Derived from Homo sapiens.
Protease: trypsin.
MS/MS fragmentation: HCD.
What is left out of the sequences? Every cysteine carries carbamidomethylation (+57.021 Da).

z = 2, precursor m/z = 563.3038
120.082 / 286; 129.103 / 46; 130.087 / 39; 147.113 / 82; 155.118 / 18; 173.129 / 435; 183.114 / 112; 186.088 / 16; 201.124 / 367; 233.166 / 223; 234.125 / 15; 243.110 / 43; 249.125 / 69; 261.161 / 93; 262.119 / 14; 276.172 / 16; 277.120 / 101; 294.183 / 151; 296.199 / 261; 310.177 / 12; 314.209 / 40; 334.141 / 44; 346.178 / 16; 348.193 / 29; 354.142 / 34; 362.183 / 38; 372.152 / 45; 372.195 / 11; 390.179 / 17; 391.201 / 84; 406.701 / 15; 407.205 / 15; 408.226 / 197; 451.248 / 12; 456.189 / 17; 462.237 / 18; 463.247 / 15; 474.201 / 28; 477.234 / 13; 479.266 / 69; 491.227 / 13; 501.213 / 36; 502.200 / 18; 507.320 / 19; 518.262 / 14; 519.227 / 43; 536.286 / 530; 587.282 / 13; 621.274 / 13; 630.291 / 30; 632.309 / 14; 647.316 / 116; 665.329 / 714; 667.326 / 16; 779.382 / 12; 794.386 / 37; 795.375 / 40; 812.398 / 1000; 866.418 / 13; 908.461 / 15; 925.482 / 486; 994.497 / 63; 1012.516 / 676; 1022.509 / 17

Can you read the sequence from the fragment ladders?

In neutral form, the 2+ precursor at m/z 563.3038 has a mass of 1124.593 Da.

y-ion ladder, read starting at the C-terminus, from H2O plus a proton (19.018):
y1 147.113: +128.095 = K
y2 294.183: +147.070 = F
y3 408.226: +114.043 = N
y4 479.266: +71.040 = A
y5 536.286: +57.020 = G
y6 665.329: +129.043 = E
y7 812.398: +147.069 = F
y8 925.482: +113.084 = L/I
y9 1012.516: +87.034 = S
From the last y ion up to MH+: 113.08 = L/I

Reading from the N-terminal end, the b series starts at a proton (1.007):
b2 201.124: +200.117 = a mass that would fit L/I + S, or T + V
b3 314.209: +113.085 = L/I

Result: ISLFEGANFK, 1124.587 Da (calculated). Telling L from I takes more than these masses.

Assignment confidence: 99%
What each peak is: {"120.082": "imm. F", "129.103": "y1-H2O", "130.087": "y1-NH3", "147.113": "y1", "173.129": "a2", "183.114": "b2-H2O", "186.088": "internal AN", "201.124": "b2", "233.166": "internal LF-CO", "234.125": "internal NF-CO", "243.110": "internal GAN", "249.125": "internal FE-CO", "261.161": "internal LF", "262.119": "internal NF", "276.172": "y2-H2O", "277.120": "internal FE", "294.183": "y2", "296.199": "b3-H2O", "314.209": "b3", "334.141": "internal FEG", "348.193": "internal SLF", "372.152": "internal EGAN", "390.179": "internal GANF", "391.201": "y3-NH3", "406.701": "y7²⁺", "407.205": "y7²⁺+i", "408.226": "y3", "462.237": "y4-NH3", "463.247": "y8²⁺", "477.234": "internal SLFE", "479.266": "y4", "536.286": "y5", "647.316": "y6-H2O", "665.329": "y6", "794.386": "y7-H2O", "795.375": "y7-NH3", "812.398": "y7", "908.461": "y8-NH3", "925.482": "y8", "994.497": "y9-H2O", "1012.516": "y9"}